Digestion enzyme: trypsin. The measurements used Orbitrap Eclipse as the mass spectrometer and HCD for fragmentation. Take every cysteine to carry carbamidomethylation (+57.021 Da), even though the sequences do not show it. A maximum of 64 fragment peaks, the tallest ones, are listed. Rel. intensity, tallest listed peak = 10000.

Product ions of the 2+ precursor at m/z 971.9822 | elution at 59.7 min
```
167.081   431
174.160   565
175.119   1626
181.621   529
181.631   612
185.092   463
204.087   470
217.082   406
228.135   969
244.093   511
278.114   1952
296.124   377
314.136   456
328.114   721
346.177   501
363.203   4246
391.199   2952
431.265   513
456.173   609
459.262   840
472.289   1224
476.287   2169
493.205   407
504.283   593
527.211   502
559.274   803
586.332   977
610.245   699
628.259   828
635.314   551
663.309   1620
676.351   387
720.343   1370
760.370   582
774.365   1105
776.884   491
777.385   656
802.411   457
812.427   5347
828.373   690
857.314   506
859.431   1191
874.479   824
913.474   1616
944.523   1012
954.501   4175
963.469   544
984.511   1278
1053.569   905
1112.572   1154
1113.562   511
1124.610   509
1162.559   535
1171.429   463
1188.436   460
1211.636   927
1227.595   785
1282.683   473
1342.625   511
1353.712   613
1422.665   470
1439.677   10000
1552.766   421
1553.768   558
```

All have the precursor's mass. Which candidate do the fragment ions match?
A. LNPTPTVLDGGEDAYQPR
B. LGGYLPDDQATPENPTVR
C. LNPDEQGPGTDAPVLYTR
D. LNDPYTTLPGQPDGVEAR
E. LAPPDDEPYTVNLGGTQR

B

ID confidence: 0.99
What each peak is:
m/z 175.119: y1
m/z 472.289: y4
m/z 586.332: y5
m/z 812.427: y7
m/z 913.474: y8
m/z 984.511: y9
m/z 1112.572: y10
m/z 1227.595: y11
m/z 1342.625: y12
m/z 1439.677: y13
m/z 720.343: y13^2
m/z 1552.766: y14
m/z 776.884: y14^2
m/z 228.135: b3
m/z 391.199: b4
m/z 504.283: b5
m/z 663.309: y12-NH3^2
m/z 363.203: a4
m/z 476.287: a5
m/z 963.469: precursor-NH3^2
m/z 244.093: internal-DQ
m/z 278.114: internal-GGY
m/z 328.114: internal-PDD
m/z 456.173: internal-PDDQ
m/z 527.211: internal-PDDQA
m/z 628.259: internal-PDDQAT
m/z 777.385: y14^2+i
m/z 1553.768: y14+i